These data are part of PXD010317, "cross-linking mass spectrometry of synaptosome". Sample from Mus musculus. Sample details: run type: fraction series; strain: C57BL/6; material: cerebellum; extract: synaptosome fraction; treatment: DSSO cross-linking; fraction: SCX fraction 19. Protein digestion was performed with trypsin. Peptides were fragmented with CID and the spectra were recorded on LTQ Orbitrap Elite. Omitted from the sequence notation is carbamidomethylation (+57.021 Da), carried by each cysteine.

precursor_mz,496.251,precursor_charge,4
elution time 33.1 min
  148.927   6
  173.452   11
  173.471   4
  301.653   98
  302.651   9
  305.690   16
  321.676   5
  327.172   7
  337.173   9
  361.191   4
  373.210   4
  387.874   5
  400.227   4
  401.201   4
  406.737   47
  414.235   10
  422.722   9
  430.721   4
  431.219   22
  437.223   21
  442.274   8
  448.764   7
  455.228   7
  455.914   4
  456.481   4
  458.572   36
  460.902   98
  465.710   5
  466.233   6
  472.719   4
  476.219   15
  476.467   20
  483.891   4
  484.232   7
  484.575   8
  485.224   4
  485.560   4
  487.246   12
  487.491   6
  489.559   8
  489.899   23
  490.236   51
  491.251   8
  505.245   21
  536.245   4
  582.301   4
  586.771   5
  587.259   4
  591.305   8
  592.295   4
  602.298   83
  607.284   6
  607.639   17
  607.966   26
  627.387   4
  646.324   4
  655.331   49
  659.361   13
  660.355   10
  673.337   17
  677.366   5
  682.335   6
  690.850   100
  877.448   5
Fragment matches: 301.65 is y5^2, 337.17 is y6^2, 401.20 is y7^2, 437.22 is b12^3, 460.90 is b13^3, 505.25 is y4, 582.30 is b11-18^2, 591.31 is b11^2, 602.30 is y5, 646.32 is b12-18^2, 655.33 is b12^2, 673.34 is y6, 682.34 is b13-17^2, 690.85 is b13^2
Hits:
1. LAEHERVASSTQAPPTCK: 0.60
Neutral mass: 1980.975 Da